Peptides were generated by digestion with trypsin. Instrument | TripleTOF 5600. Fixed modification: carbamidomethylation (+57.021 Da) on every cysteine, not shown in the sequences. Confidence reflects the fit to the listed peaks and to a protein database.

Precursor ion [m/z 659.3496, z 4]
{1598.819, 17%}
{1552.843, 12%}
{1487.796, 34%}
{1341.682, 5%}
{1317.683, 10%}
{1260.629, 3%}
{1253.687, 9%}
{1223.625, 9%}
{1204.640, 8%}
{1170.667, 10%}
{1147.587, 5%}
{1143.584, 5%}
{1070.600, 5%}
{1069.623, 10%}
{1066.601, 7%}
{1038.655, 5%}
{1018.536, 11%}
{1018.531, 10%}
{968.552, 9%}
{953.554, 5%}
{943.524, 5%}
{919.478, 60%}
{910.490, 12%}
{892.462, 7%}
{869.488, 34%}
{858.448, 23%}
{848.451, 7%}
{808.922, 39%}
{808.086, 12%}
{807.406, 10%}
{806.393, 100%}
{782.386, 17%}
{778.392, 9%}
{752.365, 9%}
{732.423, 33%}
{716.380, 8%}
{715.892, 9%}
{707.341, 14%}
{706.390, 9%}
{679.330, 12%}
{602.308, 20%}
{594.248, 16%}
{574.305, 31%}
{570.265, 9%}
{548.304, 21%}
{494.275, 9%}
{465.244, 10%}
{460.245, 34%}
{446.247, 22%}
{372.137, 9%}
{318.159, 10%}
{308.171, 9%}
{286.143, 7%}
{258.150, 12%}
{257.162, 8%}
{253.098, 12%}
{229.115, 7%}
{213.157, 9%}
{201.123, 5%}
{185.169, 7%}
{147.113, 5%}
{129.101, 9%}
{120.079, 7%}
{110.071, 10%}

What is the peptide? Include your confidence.
VIHDHFGIVEGLM(+15.99)TTVHAITATQK 0.99

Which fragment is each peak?
110.071 is imm(H); 120.079 is imm(F); 129.101 is y(1)-H2O+; 147.113 is y(1)+; 201.123 is int(TV); 213.157 is b(2)+; 257.162 is y(2)-H2O+; 258.150 is y(2)-NH3+; 308.171 is int(VHA); 460.245 is b(8)++; 465.244 is b(4)+; 548.304 is y(5)+; 574.305 is b(10)++; 602.308 is b(5)+; 715.892 is y(13)++; 732.423 is y(7)+; 806.393 is b(7)+; 808.086 is y(22)+++; 808.922 is y(15)++; 858.448 is y(16)++; 869.488 is y(8)+; 919.478 is b(8)+; 943.524 is y(18)++; 968.552 is y(9)+; 1018.536 is b(9)+; 1147.587 is b(10)+; 1170.667 is y(11)+; 1253.687 is y(12)-CH4SO+; 1317.683 is b(12)+; 1487.796 is y(14)+; 1552.843 is y(15)-CH4SO+; 1598.819 is y(15)-H2O+

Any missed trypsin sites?
No, none.

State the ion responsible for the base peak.
The ion b(7)+ accounts for m/z 806.393: the first 7 residues (VIHDHFG), charge 1+.

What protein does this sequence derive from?
Glyceraldehyde-3-phosphate dehydrogenase (GAPDH, P00355), residues 161 to 184 (other genes whose proteins hold it: 4).